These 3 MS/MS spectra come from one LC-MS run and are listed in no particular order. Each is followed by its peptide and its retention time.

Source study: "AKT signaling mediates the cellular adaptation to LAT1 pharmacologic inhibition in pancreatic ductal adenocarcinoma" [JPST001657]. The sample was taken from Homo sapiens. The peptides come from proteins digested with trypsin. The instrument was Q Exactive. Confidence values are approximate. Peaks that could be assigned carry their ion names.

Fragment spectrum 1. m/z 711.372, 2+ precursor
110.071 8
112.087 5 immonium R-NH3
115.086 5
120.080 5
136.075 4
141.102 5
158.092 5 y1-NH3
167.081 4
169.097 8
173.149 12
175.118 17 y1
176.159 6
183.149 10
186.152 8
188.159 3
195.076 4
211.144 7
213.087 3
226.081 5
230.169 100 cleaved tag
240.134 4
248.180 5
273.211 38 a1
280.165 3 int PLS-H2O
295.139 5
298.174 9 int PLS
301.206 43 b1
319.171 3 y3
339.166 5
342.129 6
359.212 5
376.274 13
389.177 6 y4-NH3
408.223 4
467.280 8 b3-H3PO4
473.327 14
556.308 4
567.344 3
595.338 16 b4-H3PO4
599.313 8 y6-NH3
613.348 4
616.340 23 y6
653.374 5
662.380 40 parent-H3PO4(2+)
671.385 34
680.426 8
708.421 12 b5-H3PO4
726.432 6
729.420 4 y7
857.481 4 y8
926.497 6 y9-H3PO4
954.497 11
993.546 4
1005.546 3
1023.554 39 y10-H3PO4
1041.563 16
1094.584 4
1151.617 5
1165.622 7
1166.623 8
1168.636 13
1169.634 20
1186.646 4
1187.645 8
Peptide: [+229.1629]-APS[+79.9663]QLPLSGSR (near certain)
tR = 60.5 min

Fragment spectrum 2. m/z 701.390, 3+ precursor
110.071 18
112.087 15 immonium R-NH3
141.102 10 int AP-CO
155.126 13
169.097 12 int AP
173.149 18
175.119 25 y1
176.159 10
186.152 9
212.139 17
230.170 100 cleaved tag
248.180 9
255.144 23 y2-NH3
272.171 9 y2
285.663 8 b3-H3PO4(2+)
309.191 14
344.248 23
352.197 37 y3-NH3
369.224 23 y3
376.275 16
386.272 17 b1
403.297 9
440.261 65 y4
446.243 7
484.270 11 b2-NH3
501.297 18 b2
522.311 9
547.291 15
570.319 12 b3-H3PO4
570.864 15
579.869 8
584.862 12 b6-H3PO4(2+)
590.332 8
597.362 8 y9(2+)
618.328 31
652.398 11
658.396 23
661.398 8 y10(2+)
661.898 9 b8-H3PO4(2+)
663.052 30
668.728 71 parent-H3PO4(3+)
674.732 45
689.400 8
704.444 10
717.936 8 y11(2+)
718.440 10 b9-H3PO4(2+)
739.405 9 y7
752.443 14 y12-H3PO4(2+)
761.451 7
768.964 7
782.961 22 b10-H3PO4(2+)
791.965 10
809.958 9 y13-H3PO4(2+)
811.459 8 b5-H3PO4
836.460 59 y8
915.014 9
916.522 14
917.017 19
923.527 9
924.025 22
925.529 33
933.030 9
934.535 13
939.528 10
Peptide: [+229.1629]-RDS[+79.9663]LQK[+229.1629]PGLEAPPR (near certain)
tR = 54.3 min

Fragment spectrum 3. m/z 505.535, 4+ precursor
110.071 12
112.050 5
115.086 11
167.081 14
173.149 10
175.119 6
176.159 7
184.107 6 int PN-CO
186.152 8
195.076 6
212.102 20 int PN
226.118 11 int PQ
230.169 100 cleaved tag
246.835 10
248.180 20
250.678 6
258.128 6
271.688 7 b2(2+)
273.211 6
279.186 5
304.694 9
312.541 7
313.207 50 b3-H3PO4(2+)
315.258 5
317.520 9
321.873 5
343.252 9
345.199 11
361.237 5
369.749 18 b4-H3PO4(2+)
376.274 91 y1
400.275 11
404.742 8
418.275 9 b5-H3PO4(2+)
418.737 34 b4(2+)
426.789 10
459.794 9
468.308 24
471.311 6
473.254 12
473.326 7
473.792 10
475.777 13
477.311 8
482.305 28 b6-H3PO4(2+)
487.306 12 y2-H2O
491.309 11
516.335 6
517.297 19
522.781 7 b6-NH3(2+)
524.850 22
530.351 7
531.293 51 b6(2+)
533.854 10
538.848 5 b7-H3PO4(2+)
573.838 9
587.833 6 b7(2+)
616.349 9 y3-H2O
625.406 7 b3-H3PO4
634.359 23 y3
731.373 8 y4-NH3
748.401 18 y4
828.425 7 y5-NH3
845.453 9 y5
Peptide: [+229.1629]-RRT[+79.9663]LPQLPNEEK[+229.1629] (near certain)
tR = 55.3 min